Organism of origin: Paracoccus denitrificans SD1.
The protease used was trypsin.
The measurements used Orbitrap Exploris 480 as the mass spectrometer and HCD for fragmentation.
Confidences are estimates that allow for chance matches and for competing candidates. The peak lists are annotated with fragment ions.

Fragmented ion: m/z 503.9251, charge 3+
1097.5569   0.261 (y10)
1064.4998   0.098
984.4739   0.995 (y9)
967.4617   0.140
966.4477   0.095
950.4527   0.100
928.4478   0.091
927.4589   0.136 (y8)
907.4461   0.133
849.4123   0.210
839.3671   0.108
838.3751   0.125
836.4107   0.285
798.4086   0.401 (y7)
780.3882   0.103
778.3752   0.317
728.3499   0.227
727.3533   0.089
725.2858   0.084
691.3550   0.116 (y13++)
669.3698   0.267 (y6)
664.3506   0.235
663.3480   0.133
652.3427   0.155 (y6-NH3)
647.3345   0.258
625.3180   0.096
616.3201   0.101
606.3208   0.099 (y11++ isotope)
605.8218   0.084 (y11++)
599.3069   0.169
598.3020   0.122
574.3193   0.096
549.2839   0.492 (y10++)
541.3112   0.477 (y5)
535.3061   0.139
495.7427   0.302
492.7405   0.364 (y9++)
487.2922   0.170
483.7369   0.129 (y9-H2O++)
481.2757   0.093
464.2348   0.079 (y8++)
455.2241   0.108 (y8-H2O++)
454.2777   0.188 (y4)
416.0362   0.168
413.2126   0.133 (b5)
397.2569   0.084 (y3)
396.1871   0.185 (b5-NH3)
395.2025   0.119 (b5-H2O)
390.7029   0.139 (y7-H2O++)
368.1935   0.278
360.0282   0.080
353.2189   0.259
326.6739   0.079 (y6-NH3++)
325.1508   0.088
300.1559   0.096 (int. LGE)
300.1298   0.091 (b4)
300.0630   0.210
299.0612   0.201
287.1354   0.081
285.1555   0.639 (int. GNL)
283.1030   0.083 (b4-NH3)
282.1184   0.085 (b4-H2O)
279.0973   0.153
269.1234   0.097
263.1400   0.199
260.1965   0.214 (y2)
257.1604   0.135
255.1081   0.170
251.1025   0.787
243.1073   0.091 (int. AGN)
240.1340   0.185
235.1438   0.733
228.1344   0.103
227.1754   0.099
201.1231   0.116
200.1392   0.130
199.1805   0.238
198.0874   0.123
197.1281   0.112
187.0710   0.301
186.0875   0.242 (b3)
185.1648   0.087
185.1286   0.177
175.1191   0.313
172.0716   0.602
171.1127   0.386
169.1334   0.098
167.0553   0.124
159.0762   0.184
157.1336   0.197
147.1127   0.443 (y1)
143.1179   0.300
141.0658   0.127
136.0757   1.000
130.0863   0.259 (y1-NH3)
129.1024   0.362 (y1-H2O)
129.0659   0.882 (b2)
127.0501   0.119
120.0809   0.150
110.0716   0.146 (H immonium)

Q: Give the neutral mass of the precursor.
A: Evaluating 3 × (m/z − 1.00728) gives 1508.753 Da.

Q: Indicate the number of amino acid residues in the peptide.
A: 15 residues long.

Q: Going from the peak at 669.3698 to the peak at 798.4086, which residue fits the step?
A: The match is glutamate (E): gap 129.0388, residue mass 129.0426.

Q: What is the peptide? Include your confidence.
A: GAGNLLGEEQSGHIK [almost certain, 99%]

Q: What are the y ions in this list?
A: y1, y2, y3, y4, y5, y6, y7, y8, y9, y10, y11 and y13.

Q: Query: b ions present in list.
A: b2, b3, b4 and b5.

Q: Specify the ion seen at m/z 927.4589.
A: The ion observed at m/z 927.4589 is y8. It represents the last 8 residues (EEQSGHIK), charge 1+.

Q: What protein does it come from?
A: Transcription-repair-coupling factor (mfd, A1B8N3), residues 957 to 971.